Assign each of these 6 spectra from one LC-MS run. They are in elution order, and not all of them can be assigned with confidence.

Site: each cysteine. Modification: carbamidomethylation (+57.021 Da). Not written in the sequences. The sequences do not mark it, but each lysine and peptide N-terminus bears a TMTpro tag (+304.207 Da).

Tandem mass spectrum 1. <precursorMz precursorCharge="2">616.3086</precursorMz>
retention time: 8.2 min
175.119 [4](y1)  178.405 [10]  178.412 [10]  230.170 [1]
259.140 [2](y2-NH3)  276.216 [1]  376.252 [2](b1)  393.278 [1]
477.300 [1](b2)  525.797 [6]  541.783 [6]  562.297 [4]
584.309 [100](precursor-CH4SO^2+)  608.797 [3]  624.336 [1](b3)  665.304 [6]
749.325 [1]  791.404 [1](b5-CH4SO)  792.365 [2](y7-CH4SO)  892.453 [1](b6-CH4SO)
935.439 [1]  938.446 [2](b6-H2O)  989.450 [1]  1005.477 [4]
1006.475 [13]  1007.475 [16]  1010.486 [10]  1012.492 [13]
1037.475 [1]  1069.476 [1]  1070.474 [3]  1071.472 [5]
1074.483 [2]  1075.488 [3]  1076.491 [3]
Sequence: ATM(ox)CATTR [tentative]

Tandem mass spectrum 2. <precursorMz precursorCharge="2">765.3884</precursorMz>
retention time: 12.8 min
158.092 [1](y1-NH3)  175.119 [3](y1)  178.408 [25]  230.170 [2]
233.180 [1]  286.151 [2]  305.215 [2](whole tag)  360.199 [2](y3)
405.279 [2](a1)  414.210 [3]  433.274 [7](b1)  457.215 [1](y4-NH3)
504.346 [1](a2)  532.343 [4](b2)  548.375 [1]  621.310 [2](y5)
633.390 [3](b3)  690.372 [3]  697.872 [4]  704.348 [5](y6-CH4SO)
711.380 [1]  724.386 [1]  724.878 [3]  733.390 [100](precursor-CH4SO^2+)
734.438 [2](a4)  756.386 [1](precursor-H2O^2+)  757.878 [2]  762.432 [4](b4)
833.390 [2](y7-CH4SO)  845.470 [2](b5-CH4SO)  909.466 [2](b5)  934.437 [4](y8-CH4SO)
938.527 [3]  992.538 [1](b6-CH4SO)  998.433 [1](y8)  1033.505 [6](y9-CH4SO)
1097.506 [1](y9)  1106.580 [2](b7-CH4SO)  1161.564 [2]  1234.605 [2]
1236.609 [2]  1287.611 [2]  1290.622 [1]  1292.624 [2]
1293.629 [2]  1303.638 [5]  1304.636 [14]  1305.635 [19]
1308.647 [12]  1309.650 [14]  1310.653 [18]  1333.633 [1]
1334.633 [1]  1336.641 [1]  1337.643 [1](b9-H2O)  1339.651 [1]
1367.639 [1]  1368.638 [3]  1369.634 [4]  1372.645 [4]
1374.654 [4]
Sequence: QVTEM(ox)FNQGR [good]

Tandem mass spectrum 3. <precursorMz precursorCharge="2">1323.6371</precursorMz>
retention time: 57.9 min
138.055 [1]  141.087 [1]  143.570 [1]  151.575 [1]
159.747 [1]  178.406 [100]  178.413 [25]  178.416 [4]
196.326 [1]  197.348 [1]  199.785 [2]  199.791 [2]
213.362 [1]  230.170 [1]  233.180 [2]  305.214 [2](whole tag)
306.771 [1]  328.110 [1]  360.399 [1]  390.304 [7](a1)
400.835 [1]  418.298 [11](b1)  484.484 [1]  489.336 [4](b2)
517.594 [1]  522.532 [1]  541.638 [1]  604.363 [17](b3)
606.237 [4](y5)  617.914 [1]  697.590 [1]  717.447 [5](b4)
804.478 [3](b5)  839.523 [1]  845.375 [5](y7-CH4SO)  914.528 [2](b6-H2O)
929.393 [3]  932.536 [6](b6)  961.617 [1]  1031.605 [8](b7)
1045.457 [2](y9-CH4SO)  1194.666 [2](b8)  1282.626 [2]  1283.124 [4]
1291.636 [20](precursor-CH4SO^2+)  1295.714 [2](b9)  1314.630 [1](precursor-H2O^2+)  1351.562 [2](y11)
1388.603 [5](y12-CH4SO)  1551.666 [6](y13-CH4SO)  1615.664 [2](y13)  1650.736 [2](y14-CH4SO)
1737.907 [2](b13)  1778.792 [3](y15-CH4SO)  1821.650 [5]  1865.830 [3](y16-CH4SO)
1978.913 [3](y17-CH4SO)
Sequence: IADISQVYTQNAEM(ox)RPLGCC [firm]

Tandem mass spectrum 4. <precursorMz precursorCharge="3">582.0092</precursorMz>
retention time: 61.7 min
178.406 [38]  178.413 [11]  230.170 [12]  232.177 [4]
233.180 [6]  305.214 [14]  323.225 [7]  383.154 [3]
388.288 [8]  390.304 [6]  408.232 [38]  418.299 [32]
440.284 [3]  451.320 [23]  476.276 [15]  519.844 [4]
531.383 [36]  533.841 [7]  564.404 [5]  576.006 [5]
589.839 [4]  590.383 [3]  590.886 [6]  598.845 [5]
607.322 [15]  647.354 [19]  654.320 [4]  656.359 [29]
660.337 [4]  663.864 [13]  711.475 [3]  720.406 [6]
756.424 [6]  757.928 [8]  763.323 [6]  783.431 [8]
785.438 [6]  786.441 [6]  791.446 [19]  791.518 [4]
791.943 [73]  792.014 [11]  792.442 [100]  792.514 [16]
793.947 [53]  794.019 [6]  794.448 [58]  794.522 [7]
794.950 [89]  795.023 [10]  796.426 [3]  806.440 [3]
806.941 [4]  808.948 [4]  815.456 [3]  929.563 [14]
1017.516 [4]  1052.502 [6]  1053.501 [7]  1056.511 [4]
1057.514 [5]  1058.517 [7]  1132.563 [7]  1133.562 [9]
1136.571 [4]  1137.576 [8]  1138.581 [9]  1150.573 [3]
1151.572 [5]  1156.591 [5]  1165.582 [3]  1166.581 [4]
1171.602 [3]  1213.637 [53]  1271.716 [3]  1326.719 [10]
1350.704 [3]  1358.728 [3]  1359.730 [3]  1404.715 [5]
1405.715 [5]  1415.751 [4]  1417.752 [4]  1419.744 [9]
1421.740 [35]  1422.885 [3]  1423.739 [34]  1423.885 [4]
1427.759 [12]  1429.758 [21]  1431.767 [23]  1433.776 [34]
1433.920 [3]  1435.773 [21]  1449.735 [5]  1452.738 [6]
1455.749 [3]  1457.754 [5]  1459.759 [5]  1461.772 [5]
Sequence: not identified

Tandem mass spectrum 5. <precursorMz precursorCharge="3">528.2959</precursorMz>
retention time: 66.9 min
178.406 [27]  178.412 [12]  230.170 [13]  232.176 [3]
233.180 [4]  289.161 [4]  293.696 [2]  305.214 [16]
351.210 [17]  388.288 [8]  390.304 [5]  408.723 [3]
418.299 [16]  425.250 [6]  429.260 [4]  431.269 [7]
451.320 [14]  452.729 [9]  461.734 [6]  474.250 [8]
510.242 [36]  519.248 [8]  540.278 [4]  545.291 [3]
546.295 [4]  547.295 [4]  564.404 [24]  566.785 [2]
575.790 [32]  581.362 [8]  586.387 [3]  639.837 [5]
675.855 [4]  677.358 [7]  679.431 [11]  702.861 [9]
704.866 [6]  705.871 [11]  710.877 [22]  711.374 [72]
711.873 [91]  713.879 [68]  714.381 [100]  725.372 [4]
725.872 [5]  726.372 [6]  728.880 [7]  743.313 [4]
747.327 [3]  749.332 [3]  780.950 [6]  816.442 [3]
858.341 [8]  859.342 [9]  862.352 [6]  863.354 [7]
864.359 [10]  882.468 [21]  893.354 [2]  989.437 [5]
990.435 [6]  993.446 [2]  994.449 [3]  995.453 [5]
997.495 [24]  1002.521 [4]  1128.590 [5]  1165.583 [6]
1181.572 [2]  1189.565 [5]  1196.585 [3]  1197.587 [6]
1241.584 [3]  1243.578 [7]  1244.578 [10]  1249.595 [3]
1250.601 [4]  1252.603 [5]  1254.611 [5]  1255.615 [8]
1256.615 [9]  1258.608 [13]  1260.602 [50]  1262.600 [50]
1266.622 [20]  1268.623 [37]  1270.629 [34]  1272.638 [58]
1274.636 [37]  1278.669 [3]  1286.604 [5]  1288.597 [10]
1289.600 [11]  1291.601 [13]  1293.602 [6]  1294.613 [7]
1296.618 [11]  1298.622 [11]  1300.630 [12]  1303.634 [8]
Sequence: unidentified

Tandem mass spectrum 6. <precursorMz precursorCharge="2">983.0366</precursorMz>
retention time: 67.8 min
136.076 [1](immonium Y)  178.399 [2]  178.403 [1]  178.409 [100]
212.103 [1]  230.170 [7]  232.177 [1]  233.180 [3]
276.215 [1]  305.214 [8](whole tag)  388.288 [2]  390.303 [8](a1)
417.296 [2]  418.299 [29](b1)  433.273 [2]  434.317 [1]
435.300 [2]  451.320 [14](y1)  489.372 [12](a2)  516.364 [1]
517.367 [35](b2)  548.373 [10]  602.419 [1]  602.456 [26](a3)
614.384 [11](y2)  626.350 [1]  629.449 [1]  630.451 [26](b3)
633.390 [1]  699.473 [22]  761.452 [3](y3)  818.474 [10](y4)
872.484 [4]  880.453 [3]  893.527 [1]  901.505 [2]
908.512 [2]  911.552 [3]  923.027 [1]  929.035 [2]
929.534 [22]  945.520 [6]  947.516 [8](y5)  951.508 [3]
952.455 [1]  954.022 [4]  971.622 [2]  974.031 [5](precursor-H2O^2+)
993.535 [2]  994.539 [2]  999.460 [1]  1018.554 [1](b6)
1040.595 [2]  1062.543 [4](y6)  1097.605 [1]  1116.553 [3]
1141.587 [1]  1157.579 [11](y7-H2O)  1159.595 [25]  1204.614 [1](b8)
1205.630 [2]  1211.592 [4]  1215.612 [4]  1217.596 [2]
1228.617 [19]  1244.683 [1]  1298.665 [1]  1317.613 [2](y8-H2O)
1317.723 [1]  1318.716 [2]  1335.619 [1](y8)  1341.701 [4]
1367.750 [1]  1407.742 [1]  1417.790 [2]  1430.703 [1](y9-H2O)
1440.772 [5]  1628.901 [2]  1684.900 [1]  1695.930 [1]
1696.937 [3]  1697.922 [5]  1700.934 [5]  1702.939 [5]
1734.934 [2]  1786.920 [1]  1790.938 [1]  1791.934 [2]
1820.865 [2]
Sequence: LVICP(ox)DEGFYK [good]

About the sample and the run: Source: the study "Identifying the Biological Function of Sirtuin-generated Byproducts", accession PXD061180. Sample: Homo sapiens. Sample details: strain: HCT116; material: cell lysate; extract: soluble fraction after 48-58 °C heat gradient; multiplexed treatments: water control, O-acetyl-ADP-ribose, ADP-ribose, nicotinamide, NAD, AMP (1 mM each). Digestion of the proteins employed trypsin. Instrument: Orbitrap Fusion Lumos (fragmentation by HCD).